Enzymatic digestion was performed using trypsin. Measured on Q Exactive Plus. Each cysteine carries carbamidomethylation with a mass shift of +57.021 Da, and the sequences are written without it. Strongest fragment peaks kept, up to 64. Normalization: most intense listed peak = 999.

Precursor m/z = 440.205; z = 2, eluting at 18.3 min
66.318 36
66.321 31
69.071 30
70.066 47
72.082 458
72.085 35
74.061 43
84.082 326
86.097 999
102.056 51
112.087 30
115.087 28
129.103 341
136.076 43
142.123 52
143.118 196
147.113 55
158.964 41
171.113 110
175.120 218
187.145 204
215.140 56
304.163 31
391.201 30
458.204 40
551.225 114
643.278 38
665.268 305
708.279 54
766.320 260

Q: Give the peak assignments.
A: 86.097 imm(L/I), 665.268 y5, 766.320 y6, 175.120 y1, 187.145 a2, 551.225 y4, 215.140 b2, 102.056 imm(E), 74.061 imm(T), 304.163 y2, 391.201 y3, 112.087 imm(R-NH3)

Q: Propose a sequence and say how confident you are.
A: ITNCSER, probability 99%